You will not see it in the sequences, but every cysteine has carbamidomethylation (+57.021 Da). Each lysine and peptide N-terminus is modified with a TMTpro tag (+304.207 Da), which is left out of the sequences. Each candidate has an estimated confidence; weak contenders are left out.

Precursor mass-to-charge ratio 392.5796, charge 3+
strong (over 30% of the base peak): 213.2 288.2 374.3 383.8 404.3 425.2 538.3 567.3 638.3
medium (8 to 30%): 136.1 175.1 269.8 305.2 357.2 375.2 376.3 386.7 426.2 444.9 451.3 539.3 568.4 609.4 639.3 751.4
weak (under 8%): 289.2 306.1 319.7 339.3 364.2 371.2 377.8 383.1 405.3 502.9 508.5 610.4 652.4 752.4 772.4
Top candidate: VYALHLR
Reliability: firm
Competing matches: none close
PTMs: only the fixed ones
Calculated mass: 1174.7147 Da
Error: +1.9 ppm
Bond coverage: 6 of 6
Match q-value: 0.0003
Residues the ladder does not order: none
Peak annotations:
136.1	immonium Y
175.1	y1
213.2	y3^2
269.8	y4^2
288.2	y2
305.2	y5^2
319.7	b3^2
377.8	y6-H2O^2
404.3	b1
405.3	b1 M+1
425.2	y3
426.2	y3 M+1
444.9	b5^2
538.3	y4
567.3	b2
568.4	b2 M+1
609.4	y5
638.3	b3
639.3	b3 M+1
751.4	b4
752.4	b4 M+1
772.4	y6

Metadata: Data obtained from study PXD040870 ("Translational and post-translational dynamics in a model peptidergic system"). The biological material was derived from Rattus norvegicus. Conditions of this sample: strain: Sprague Dawley; material: supraoptic nucleus (neuronal cell bodies); group: treatments mixed within TMT plex: control and 48 h water deprivation; fraction: 12. Digestion: trypsin. For these measurements the instrument was Orbitrap Fusion Lumos and fragmentation was done by CID. The fragment scans are low resolution (about ±0.5 m/z).